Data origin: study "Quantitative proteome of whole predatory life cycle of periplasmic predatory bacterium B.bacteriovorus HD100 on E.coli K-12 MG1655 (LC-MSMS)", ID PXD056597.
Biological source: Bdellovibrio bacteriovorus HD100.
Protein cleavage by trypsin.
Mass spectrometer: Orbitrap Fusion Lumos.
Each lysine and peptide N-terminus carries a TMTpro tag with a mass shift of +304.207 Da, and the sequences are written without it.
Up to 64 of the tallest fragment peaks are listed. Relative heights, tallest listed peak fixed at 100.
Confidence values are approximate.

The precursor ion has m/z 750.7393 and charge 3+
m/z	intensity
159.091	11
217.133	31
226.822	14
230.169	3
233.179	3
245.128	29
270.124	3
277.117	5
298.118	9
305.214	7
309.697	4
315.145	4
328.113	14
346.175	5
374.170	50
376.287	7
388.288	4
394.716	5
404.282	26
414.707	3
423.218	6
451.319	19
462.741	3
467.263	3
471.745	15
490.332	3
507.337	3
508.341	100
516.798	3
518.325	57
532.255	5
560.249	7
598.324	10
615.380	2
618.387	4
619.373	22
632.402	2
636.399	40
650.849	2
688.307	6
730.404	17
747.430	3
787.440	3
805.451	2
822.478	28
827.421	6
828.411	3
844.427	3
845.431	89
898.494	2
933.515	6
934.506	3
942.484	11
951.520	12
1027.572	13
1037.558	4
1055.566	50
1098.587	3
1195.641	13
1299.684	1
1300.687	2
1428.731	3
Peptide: VNPDDPLPFEWQGK
How sure: 0.99
Error: -0.8 ppm
Intensity explained: 87%
Cleavages seen: 13 of 13
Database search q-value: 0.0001
Source protein: FecR protein domain-containing protein (Bd2405, Q6MKI5)
Protein positions: 224-237
Assigned peaks:
159.091	11	imm W
217.133	31	PF-28 internal
226.822	14	?
230.169	3	?
233.179	3	?
245.128	29	PF internal
270.124	3	?
277.117	5	FE internal
298.118	9	?
305.214	7	cleaved tag
309.697	4	?
315.145	4	WQ internal
328.113	14	PDD internal
346.175	5	?
374.170	50	PFE internal
376.287	7	a1
388.288	4	?
394.716	5	?
404.282	26	b1
414.707	3	?
423.218	6	?
451.319	19	y1
462.741	3	?
467.263	3	y5-18^2
471.745	15	?
490.332	3	a2
507.337	3	?
508.341	100	y2
516.798	3	?
518.325	57	b2
532.255	5	?
560.249	7	PFEW internal
598.324	10	y7^2
615.380	2	b3
618.387	4	y3-18
619.373	22	y3-17
632.402	2	?
636.399	40	y3
650.849	2	?
688.307	6	PFEWQ internal
730.404	17	b4
747.430	3	?
787.440	3	?
805.451	2	y4-17
822.478	28	y4
827.421	6	b5-18
828.411	3	b5-17
844.427	3	?
845.431	89	b5
898.494	2	?
933.515	6	y5-18
934.506	3	?
942.484	11	b6
951.520	12	y5
1027.572	13	a7
1037.558	4	b7-18
1055.566	50	b7
1098.587	3	y6
1195.641	13	y7
1299.684	1	b9
1300.687	2	b9 13C
1428.731	3	b10